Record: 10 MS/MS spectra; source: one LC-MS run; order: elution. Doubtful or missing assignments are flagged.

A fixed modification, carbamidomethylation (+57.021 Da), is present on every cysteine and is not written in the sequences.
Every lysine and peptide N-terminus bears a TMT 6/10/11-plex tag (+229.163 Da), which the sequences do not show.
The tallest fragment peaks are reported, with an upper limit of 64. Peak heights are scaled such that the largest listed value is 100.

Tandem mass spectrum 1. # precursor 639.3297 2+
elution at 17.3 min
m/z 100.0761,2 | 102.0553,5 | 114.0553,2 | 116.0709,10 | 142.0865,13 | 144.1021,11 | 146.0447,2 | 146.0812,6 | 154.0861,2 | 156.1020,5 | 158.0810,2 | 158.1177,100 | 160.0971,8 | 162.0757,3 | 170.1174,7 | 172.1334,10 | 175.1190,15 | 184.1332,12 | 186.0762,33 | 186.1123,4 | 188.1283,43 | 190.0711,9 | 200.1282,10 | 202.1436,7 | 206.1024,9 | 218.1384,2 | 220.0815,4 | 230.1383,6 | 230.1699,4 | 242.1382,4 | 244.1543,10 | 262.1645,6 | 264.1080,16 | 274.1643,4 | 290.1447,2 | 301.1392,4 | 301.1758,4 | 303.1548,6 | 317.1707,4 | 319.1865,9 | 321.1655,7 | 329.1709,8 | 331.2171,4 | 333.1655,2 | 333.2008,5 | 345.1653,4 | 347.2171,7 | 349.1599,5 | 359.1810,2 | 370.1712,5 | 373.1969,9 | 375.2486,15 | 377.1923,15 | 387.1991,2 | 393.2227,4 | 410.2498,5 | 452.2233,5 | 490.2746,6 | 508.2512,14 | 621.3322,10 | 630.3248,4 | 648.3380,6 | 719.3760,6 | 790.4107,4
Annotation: 175.1190 y1, 290.1447 y2, 387.1991 y3, 630.3248 y6, 331.2171 b1, 648.3380 b4, 719.3760 b5, 790.4107 b6, 370.1712 y3-NH3, 102.0553 E immonium, 230.1699 intact tag
Candidate peptides:
#1 TTSEAATPN(deam)R, 85%
Bond coverage: 7 of 9; Residues the ladder does not order: T2-E4

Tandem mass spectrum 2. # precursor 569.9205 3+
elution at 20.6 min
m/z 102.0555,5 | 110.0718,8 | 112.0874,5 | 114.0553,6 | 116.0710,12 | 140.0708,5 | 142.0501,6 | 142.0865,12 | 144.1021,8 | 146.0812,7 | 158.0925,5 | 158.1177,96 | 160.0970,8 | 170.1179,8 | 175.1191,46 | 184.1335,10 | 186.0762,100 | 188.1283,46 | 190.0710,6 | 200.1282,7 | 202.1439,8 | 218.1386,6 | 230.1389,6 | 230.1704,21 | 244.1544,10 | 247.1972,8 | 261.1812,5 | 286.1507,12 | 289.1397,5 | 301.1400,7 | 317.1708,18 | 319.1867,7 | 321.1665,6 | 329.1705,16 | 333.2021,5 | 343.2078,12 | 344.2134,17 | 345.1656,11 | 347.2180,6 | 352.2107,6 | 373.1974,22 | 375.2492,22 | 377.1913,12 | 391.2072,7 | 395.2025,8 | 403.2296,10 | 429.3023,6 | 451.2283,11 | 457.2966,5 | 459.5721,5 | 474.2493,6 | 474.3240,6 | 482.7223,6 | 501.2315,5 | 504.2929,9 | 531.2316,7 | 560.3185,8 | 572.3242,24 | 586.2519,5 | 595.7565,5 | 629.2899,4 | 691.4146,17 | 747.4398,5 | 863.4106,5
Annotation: 175.1191 y1, 403.2296 y3, 344.2134 b1, 457.2966 b2, 572.3242 b3, 595.7565 b8^2, 158.0925 y1-NH3, 286.1507 y2-H2O, 501.2315 y4-NH3, 429.3023 a2, 102.0555 E immonium, 110.0718 H immonium, 112.0874 R-NH3 immonium, 230.1704 intact tag
Candidate peptides:
#1 NIDEHANEDVER, carrying a calcium ion in place of two protons (+37.947 Da) at an undetermined site, 90%

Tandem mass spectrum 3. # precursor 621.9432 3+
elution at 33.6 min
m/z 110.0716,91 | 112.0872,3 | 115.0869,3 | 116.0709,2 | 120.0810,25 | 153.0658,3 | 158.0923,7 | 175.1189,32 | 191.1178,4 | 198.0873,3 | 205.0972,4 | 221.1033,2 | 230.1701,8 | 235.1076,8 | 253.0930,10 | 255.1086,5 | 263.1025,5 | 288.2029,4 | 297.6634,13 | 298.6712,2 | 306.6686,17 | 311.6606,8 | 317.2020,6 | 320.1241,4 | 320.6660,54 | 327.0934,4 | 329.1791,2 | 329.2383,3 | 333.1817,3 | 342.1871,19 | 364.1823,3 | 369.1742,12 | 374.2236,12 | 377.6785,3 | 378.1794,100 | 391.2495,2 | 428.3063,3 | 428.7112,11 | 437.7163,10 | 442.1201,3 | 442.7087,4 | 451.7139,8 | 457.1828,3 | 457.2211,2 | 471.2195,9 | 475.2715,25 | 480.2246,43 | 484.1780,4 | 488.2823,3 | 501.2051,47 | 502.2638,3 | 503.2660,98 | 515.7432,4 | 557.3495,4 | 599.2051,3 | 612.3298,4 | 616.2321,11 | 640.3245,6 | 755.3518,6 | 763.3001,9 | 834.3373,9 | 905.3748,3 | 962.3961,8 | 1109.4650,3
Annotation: 175.1189 y1, 501.2051 y5, 616.2321 y6, 763.3001 y7, 834.3373 y8, 905.3748 y9, 962.3961 y10, 1109.4650 y11, 317.2020 b1, 374.2236 b2, 503.2660 b3, 640.3245 b4, 320.6660 b4^2, 755.3518 b5, 378.1794 b5^2, 451.7139 b6^2, 480.2246 b7^2, 515.7432 b8^2, 158.0923 y1-NH3, 255.1086 y2-NH3, 484.1780 y5-NH3, 599.2051 y6-NH3, 311.6606 b4-H2O^2, 369.1742 b5-H2O^2, 442.7087 b6-H2O^2, 471.2195 b7-H2O^2, 475.2715 a3, 612.3298 a4, 205.0972 int. FG, 235.1076 int. DF-CO, 253.0930 int. HD, 263.1025 int. DF, 320.1241 int. DFG, 327.0934 int. GDGD(-h2o), 457.1828 int. HDFG, 110.0716 H immonium, 112.0872 R-NH3 immonium, 120.0810 F immonium, 230.1701 intact tag
Candidate peptides:
#1 SGEHDFGAAFDGDGD(-h2o)R, 70%
#2 SGEHDFGAAFDGD(-h2o)GDR, 20%
Positional isomers that this scan does not fully resolve.

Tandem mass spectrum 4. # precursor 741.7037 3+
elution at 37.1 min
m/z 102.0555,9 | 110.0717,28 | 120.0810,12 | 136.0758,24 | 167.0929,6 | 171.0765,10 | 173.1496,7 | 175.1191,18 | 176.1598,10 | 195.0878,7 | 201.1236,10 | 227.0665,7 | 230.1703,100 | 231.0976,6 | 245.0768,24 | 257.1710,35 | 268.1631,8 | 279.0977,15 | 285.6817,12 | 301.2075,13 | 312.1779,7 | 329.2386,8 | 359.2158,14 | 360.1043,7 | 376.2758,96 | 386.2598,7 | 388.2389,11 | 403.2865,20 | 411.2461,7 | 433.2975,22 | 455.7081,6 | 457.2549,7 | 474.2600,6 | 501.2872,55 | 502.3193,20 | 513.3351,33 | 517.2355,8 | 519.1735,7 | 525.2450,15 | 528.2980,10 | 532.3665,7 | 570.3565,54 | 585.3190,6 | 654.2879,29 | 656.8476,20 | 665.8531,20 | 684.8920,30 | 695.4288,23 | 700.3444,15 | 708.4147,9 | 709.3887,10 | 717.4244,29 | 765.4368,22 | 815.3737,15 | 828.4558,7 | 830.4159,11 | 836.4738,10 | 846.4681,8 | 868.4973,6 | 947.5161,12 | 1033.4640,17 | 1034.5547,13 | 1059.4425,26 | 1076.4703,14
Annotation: 376.2758 y1, 513.3351 y2, 257.1710 y2^2, 570.3565 y3, 285.6817 y3^2, 717.4244 y4, 359.2158 y4^2, 846.4681 y5, 947.5161 y6, 474.2600 y6^2, 1034.5547 y7, 301.2075 b1, 388.2389 b2, 1076.4703 b8, 828.4558 y5-H2O, 528.2980 b3-NH3, 585.3190 b4-NH3, 700.3444 b5-NH3, 815.3737 b6-NH3, 1059.4425 b8-NH3, 167.0929 int. GH-CO, 195.0878 int. GH, 201.1236 int. IS, 227.0665 int. DE-H2O, 231.0976 int. TE, 245.0768 int. DE, 360.1043 int. DDE, 102.0555 E immonium, 110.0717 H immonium, 120.0810 F immonium, 230.1703 intact tag
Candidate peptides:
#1 ASR(cit)GDDEDISTEFGHK, 85%
Bond coverage: 10 of 15; Residues the ladder does not order: R3-D8

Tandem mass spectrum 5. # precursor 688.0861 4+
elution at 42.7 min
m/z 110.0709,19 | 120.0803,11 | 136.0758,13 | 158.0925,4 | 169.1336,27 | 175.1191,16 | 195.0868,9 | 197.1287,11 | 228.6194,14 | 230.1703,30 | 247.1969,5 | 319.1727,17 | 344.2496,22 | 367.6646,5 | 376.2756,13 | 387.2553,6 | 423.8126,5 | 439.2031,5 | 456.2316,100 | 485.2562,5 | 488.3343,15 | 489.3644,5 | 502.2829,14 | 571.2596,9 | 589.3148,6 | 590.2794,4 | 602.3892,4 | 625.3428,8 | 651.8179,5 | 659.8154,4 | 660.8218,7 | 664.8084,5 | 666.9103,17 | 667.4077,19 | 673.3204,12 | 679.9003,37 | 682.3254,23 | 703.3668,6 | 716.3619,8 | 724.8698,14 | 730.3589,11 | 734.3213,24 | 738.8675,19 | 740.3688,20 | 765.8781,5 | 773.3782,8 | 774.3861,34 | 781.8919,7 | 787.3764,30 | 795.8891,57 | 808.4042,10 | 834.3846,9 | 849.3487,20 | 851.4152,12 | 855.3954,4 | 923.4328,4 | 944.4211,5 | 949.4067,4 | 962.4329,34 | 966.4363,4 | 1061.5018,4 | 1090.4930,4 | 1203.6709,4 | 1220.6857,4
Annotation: 175.1191 y1, 319.1727 y3, 456.2316 y4, 228.6194 y4^2, 571.2596 y5, 734.3213 y6, 367.6646 y6^2, 849.3487 y7, 962.4329 y8, 1061.5018 y9, 795.8891 b12^2, 158.0925 y1-NH3, 439.2031 y4-NH3, 944.4211 y8-H2O, 673.3204 b10-NH3^2, 787.3764 b12-NH3^2, 169.1336 int. PV-CO, 195.0868 int. HG, 197.1287 int. PV, 110.0709 H immonium, 120.0803 F immonium, 136.0758 Y immonium, 230.1703 intact tag
Candidate peptides:
#1 RDSFDDRGPSLN(deam)PVLDYDHGSR as its M+1 isotope, 90%
Bond coverage: 9 of 21; Residues the ladder does not order: R1-N12, G20-S21

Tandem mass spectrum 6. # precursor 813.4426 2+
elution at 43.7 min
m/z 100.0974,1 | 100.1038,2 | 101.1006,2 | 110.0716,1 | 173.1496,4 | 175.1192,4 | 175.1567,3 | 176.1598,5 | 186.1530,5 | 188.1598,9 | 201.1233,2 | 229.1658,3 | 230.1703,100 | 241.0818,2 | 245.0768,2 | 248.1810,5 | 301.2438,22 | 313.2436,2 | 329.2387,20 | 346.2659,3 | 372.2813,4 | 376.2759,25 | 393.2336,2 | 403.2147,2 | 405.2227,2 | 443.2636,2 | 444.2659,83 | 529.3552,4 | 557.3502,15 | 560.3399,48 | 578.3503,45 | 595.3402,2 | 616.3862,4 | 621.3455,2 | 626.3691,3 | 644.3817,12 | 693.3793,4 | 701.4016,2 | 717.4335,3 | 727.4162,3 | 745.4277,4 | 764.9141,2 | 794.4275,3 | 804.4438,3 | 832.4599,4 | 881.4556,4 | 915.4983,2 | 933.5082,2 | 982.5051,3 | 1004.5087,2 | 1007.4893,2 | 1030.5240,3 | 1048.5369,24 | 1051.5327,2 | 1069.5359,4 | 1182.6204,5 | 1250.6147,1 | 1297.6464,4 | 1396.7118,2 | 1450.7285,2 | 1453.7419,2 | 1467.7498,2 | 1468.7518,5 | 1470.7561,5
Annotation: 376.2759 y1, 578.3503 y2, 693.3793 y3, 794.4275 y4, 881.4556 y5, 982.5051 y6, 1069.5359 y7, 1182.6204 y8, 1297.6464 y9, 329.2387 b1, 444.2659 b2, 557.3502 b3, 644.3817 b4, 745.4277 b5, 832.4599 b6, 933.5082 b7, 1048.5369 b8, 1250.6147 b9, 560.3399 y2-H2O, 1051.5327 y7-H2O, 626.3691 b4-H2O, 727.4162 b5-H2O, 915.4983 b7-H2O, 1030.5240 b8-H2O, 301.2438 a1, 529.3552 a3, 616.3862 a4, 717.4335 a5, 804.4438 prec-H2O^2, 201.1233 int. LS, 230.1703 intact tag
Candidate peptides:
#1 VDLSTSTDW(ox)K, 90%
Bond coverage: 9 of 9; Residues the ladder does not order: none

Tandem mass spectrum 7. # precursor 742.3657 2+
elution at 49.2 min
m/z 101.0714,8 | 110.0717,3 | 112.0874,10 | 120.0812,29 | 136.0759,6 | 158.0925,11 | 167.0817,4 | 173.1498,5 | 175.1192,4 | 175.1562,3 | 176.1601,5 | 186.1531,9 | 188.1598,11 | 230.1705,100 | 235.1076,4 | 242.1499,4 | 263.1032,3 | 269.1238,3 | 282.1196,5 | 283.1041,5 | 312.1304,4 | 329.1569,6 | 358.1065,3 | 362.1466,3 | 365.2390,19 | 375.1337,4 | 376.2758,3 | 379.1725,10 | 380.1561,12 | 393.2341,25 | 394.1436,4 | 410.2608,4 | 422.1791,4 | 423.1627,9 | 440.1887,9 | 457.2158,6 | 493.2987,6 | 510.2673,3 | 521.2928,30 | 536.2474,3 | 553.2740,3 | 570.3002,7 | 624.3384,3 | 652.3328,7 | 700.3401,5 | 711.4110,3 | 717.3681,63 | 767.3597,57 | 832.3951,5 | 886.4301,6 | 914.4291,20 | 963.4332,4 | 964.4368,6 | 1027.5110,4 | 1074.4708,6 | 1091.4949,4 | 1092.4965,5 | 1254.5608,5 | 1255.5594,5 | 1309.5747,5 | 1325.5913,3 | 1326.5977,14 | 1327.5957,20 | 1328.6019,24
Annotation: 175.1192 y1, 329.1569 y3, 457.2158 y4, 570.3002 y5, 717.3681 y6, 832.3951 y7, 963.4332 y8, 1091.4949 y9, 393.2341 b1, 521.2928 b2, 652.3328 b3, 767.3597 b4, 914.4291 b5, 1027.5110 b6, 158.0925 y1-NH3, 312.1304 y3-NH3, 440.1887 y4-NH3, 553.2740 y5-NH3, 700.3401 y6-NH3, 1074.4708 y9-NH3, 365.2390 a1, 493.2987 a2, 624.3384 a3, 886.4301 a5, 235.1076 int. DF-CO, 242.1499 int. LQ, 263.1032 int. DF, 283.1041 int. QD(-h2o)G, 375.1337 int. QMD, 394.1436 int. MDF, 101.0714 Q immonium, 112.0874 R-NH3 immonium, 120.0812 F immonium, 136.0759 Y immonium, 230.1705 intact tag, 1092.4965 y9 13C
Candidate peptides:
#1 YQMDFLQD(-h2o)GR, 90%
Bond coverage: 8 of 9; Residues the ladder does not order: D8-G9

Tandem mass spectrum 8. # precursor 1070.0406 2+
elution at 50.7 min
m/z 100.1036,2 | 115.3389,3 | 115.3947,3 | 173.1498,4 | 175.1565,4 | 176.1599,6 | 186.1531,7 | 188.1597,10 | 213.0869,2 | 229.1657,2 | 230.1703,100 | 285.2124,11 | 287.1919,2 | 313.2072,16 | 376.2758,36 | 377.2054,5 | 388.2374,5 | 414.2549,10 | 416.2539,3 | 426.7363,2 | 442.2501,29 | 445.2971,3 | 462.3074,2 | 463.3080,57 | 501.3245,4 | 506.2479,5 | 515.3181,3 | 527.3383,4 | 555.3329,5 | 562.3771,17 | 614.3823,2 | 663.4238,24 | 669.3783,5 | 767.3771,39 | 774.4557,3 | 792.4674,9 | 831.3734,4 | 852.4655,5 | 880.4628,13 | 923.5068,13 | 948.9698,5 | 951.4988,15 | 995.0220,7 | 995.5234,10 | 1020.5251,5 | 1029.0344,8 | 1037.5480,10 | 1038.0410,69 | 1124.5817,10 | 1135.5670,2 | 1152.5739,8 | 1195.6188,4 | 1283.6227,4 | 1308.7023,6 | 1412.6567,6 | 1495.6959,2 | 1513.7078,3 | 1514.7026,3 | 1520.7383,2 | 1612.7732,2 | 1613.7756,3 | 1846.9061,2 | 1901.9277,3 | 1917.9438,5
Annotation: 376.2758 y1, 463.3080 y2, 562.3771 y3, 663.4238 y4, 792.4674 y5, 923.5068 y6, 1037.5480 y7, 1124.5817 y8, 1195.6188 y9, 1308.7023 y10, 1520.7383 y12, 377.2054 b1, 506.2479 b2, 831.3734 b5, 445.2971 y2-H2O, 774.4557 y5-H2O, 1020.5251 y7-NH3, 442.2501 b2-CH4SO, 555.3329 b3-CH4SO, 767.3771 b5-CH4SO, 880.4628 b6-CH4SO, 951.4988 b7-CH4SO, 1152.5739 b9-CH4SO, 1412.6567 b11-CH4SO, 1513.7078 b12-CH4SO, 1612.7732 b13-CH4SO, 1038.0410 prec-CH4SO^2, 230.1703 intact tag, 1514.7026 b12-CH4SO 13C, 1613.7756 b13-CH4SO 13C
Candidate peptides:
#1 M(ox)EID(-h2o)DLASNMETVSK, 45%
#2 M(ox)EIDD(-h2o)LASNMETVSK, 45%
Positional isomers that this scan does not fully resolve.

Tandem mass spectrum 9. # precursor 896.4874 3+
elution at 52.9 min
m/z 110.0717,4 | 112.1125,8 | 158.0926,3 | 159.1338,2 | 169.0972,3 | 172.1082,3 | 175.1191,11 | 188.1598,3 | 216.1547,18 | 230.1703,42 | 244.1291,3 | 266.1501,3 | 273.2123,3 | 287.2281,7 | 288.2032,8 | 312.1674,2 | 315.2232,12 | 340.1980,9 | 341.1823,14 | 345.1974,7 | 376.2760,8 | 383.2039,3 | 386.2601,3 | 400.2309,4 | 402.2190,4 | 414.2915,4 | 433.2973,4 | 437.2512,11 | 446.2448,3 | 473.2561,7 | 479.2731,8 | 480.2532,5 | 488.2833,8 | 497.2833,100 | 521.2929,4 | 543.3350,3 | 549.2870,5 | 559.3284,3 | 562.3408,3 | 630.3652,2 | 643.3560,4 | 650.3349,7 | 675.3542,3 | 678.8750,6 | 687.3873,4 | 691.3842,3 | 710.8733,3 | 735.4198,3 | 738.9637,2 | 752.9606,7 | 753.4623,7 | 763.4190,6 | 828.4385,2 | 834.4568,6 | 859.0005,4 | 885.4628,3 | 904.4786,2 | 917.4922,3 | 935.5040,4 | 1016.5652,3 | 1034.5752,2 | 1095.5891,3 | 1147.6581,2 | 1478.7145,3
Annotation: 175.1191 y1, 400.2309 y4, 497.2833 y5, 345.1974 b1, 402.2190 b2, 549.2870 b3, 650.3349 b4, 763.4190 b5, 834.4568 b6, 935.5040 b7, 1034.5752 b8, 1147.6581 b9, 752.9606 b10^2, 859.0005 b12^2, 1095.5891 b17^2, 158.0926 y1-NH3, 383.2039 y4-NH3, 480.2532 y5-NH3, 917.4922 b7-H2O, 1016.5652 b8-H2O, 521.2929 a3, 735.4198 a5, 169.0972 int. PA, 266.1501 int. PPA, 230.1703 intact tag, 753.4623 b10^2 13C
Candidate peptides:
#1 DGFTLATVLKPDEGTADPPAGR as its M+1 isotope, 99%
Bond coverage: 14 of 21; Residues the ladder does not order: P11-D12, E13-D17, P19-G21

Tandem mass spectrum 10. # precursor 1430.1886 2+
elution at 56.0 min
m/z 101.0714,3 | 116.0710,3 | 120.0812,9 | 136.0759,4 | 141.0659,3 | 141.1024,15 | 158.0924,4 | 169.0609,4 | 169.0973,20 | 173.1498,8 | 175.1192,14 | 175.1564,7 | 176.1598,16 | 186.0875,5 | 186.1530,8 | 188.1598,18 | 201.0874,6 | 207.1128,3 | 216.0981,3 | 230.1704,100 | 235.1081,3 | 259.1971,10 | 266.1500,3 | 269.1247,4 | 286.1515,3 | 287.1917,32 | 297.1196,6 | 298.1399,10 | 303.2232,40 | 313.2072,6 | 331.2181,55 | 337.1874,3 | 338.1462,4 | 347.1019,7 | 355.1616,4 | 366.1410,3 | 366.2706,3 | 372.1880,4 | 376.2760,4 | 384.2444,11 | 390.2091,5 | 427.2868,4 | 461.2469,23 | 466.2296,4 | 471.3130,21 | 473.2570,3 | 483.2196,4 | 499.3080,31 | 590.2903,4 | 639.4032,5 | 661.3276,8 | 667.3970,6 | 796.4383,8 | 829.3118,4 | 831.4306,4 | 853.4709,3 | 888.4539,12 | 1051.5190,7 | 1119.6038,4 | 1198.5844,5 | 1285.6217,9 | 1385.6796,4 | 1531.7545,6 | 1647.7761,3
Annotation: 175.1192 y1, 390.2091 y3, 461.2469 y4, 590.2903 y5, 661.3276 y6, 831.4306 y8, 888.4539 y9, 1051.5190 y10, 1198.5844 y11, 1285.6217 y12, 1531.7545 y14, 331.2181 b1, 499.3080 b3, 667.3970 b5, 796.4383 b6, 158.0924 y1-NH3, 286.1515 y2-NH3, 303.2232 a1, 471.3130 a3, 639.4032 a5, 141.1024 int. PA-CO, 169.0973 int. PA, 186.0875 int. GQ, 201.0874 int. AE, 207.1128 int. SF-CO, 216.0981 int. SQ, 235.1081 int. SF, 266.1500 int. PAP, 298.1399 int. PAE, 337.1874 int. PAPA, 347.1019 int. CAD, 355.1616 int. PAEG, 466.2296 int. PAPAE, 483.2196 int. PAEGQ, 101.0714 Q immonium, 120.0812 F immonium, 136.0759 Y immonium, 230.1704 intact tag
Candidate peptides:
#1 TPAPAEGQCADFVSFYGGLAEASQR as its M+1 isotope, 99%
Bond coverage: 15 of 24; Residues the ladder does not order: P2-A3, P4-A5, G7-D11, F12-V13, G18-L19, S23-Q24

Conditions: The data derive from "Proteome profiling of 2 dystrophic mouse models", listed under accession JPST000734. Species of origin: Mus musculus. Experimental condition: strain: C57BL/6 background; material: tibialis anterior muscle; health: mixed: healthy and Duchenne muscular dystrophy models; time: 16 weeks of age; multiplexed genotypes: wild type, mdx, mdx52 (3 mice each); fraction: IEF fraction 24. The proteins had been digested by trypsin. Spectra were recorded on Q Exactive using HCD fragmentation.